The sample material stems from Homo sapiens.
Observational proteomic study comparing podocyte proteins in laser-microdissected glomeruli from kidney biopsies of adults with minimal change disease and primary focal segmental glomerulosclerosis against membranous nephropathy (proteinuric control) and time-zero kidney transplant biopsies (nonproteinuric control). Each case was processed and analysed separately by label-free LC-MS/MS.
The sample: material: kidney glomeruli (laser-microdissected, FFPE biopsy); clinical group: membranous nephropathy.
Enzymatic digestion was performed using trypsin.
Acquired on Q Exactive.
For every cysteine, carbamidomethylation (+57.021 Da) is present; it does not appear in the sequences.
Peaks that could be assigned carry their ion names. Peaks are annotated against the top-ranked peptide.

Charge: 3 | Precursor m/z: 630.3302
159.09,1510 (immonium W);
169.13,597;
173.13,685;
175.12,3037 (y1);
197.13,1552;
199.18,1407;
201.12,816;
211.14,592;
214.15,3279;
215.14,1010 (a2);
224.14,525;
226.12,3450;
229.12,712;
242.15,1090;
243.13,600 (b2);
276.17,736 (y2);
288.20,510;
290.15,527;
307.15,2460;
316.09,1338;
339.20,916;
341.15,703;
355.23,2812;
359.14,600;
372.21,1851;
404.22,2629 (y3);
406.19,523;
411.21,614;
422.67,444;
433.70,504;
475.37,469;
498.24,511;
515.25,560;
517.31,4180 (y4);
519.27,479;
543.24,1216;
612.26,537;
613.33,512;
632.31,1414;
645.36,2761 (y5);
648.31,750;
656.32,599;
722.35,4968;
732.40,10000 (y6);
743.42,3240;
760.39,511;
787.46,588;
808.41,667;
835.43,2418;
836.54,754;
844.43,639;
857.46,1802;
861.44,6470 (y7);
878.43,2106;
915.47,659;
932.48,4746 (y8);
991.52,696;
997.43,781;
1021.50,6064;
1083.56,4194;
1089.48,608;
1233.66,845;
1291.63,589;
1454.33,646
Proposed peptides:
  LENWITSLAESQLQTR (99%)
Formula: C82H133N23O28
Theoretical neutral mass: 1887.9690 Da
Precursor mass error: -0.1 ppm
Source protein: Signal transducer and activator of transcription 3 (STAT3, P40763)
Residues: 263-278
Protein's organism: Homo sapiens
Observed mass: 1887.969 Da
Order not shown by the fragments: L1-E2, N3-L8